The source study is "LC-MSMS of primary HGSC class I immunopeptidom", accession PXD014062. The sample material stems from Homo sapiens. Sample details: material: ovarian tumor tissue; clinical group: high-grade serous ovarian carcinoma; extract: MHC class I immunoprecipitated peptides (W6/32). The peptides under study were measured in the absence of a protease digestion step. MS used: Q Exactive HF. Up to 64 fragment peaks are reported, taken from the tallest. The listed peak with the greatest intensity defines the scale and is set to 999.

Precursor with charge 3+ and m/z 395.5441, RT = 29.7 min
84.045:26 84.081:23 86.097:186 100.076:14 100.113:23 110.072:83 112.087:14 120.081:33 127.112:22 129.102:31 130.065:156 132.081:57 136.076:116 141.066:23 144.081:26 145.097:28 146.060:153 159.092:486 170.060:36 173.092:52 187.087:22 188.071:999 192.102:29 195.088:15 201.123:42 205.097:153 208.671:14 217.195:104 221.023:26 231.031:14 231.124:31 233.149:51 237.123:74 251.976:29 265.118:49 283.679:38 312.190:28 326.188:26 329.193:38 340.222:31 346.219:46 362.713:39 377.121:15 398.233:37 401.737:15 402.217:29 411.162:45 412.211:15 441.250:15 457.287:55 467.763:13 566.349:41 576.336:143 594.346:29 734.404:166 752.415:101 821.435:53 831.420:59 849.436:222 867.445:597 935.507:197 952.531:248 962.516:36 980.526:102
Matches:
#1 ATRKHGTDLW (confident)
PTMs: none | Formula: C52H81N17O15 | Calculated mass: 1183.6098 Da | Bond coverage: 8 of 9 | Protein match: ADP-ribosylation factor GTPase-activating protein 3 (ARFGAP3, Q9NP61) | Protein's organism: Homo sapiens | Observed mass: 1183.610 Da | Stretches of unproven order: A1-T2
Interpreted peaks: 867.445 = b8+ | 159.092 = immonium W | 952.531 = a9+ | 849.436 = b8-H2O+ | 86.097 = immonium L/I | 734.404 = b7-H2O+ | 205.097 = y1+ | 576.336 = b5-H2O+ | 980.526 = b9+ | 752.415 = b7+ | 110.072 = immonium H | 457.287 = b4+ | 173.092 = b2+ | 411.162 = int HGTD | 566.349 = a5+ | 329.193 = b3+ | 962.516 = b9-H2O+ | 594.346 = b5+ | 145.097 = a2+ | 326.188 = b6++ | 84.081 = immonium K-NH3 | 187.087 = y1-H2O+ | 195.088 = int HG | 112.087 = immonium R-NH3